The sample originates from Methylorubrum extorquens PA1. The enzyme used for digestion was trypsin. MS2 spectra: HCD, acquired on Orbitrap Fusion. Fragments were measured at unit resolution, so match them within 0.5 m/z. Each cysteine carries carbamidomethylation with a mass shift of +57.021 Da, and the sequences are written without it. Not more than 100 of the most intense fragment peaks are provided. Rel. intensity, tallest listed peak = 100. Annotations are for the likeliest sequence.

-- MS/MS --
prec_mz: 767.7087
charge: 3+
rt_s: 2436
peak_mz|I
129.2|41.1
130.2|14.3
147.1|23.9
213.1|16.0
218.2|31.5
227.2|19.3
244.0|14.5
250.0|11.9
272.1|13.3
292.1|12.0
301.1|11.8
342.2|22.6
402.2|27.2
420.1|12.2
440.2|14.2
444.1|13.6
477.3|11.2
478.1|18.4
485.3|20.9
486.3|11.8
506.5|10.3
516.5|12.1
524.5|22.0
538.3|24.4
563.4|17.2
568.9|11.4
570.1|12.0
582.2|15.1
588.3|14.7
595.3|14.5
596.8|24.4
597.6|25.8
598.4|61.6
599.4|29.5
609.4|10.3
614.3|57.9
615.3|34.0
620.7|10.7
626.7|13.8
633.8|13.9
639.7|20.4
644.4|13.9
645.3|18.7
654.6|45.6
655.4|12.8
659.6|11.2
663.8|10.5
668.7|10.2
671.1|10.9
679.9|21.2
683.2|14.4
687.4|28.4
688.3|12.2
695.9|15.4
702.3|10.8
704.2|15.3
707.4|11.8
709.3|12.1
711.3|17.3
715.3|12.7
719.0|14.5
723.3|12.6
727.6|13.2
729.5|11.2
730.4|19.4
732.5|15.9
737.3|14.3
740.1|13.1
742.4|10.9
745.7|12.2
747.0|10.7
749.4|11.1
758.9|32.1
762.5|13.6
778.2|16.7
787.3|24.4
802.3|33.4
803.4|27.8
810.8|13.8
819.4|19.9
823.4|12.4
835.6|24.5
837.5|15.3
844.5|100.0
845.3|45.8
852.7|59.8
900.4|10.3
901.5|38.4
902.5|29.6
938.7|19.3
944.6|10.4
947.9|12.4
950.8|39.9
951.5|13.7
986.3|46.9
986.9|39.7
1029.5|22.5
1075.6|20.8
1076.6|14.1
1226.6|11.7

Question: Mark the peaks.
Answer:
y1 +K 147.1
y2 +A 218.2
y4 +AI 402.2
y6 +PD 614.3
y7 +D 729.5
y12 1226.6
y14^2 +DH 740.1
y16^2 +PQ 852.7
b6 598.4
b8 +PQ 823.4
b10 +DH 1075.6
b10^2 538.3
b12^2 +PD 644.4
b13^2 +A 679.9
b14^2 +T 730.4
b16^2 +LD 844.5
b18^2 +PD 950.8
b19^2 +A 986.3
y1-H2O 129.2
b6 iso1 599.4
b10 iso1 1076.6

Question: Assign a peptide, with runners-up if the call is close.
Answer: SAARPDPQDHPDATLDPDAIAK 0.99

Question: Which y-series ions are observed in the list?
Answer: y1, y2, y4, y6, y7, y12, y14 and y16.

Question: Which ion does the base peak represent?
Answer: m/z 844.5 is identified as b16^2, representing the first 16 residues (SAARPDPQDHPDATLD), charge 2+.

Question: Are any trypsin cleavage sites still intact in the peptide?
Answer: No site was missed.

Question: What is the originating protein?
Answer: SDR family oxidoreductase (KEC54_21825, A0AAX3WCK8), residues 186 to 207; it is shared, with other genes numbering 1.